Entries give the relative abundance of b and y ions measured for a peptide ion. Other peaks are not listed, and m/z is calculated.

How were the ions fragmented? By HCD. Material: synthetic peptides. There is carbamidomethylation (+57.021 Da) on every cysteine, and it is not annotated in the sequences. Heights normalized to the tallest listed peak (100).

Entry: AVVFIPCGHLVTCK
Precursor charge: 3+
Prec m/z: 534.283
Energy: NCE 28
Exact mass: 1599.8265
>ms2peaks
147.113	4 [y1]
171.113	22 [b2]
270.181	7 [b3]
307.143	1 [y2]
408.191	3 [y3]
417.250	3 [b4]
487.731	2 [y8(2+)]
507.260	2 [y4]
536.257	100 [y9(2+)]
592.799	23 [y10(2+)]
597.329	1 [b11(2+)]
620.344	2 [y5]
666.334	14 [y11(2+)]
715.868	13 [y12(2+)]
757.403	2 [y6]
814.424	3 [y7]
974.455	2 [y8]
1071.507	18 [y9]
//

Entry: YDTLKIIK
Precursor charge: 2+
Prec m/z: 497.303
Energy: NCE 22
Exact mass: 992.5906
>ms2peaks
147.113	60 [y1]
260.197	14 [y2]
279.098	71 [b2]
358.257	60 [y6(2+)]
373.281	6 [y3]
380.145	14 [b3]
415.771	22 [y7(2+)]
501.376	21 [y4]
614.460	18 [y5]
621.324	4 [b5]
715.508	100 [y6]
734.408	25 [b6]
830.535	42 [y7]
847.492	60 [b7]
//

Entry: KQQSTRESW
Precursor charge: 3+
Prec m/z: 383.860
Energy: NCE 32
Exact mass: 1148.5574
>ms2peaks
205.097	100 [y1]
257.161	39 [b2]
292.129	23 [y2]
365.204	28 [b6(2+)]
385.219	24 [b3]
429.725	24 [b7(2+)]
473.241	71 [b8(2+)]
577.273	41 [y4]
678.321	40 [y5]
765.353	55 [y6]
//

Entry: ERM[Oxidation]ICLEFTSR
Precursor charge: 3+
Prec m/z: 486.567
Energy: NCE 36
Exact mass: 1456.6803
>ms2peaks
175.119	23 [y1]
262.151	19 [y2]
273.639	1 [b4(2+)]
286.151	7 [b2]
353.654	4 [b5(2+)]
363.199	40 [y3]
433.186	21 [b3]
510.267	100 [y4]
546.270	38 [b4]
639.310	66 [y5]
642.292	16 [b10(2+)]
706.301	30 [b5]
752.394	32 [y6]
819.385	10 [b6]
912.424	5 [y7]
948.428	4 [b7]
//

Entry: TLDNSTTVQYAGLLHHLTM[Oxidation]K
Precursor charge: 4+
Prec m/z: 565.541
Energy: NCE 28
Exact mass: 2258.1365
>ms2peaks
147.113	8 [y1]
215.139	27 [b2]
294.148	3 [y2]
330.166	3 [b3]
391.703	3 [y6(2+)]
395.196	6 [y3]
433.901	3 [y11(3+)]
444.209	4 [b4]
448.245	4 [y7(2+)]
476.587	8 [y12(3+)]
508.280	5 [y4]
509.610	3 [y13(3+)]
531.241	6 [b5]
533.297	46 [y9(2+)]
568.816	57 [y10(2+)]
645.339	10 [y5]
650.348	100 [y11(2+)]
714.377	69 [y12(2+)]
733.336	11 [b7]
763.911	18 [y13(2+)]
782.398	9 [y6]
814.435	18 [y14(2+)]
864.959	6 [y15(2+)]
908.475	11 [y16(2+)]
960.463	7 [b9]
1065.587	5 [y9]
//

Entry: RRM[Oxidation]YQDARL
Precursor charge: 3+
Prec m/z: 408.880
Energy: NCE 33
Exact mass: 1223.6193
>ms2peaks
132.102	6 [y1]
157.108	13 [b2(2+)]
230.626	2 [b3(2+)]
237.637	1 [y4(2+)]
288.203	5 [y2]
312.158	2 [b4(2+)]
313.210	1 [b2]
359.240	100 [y3]
433.701	31 [b6(2+)]
469.219	4 [b7(2+)]
474.267	39 [y4]
602.326	15 [y5]
765.389	13 [y6]
//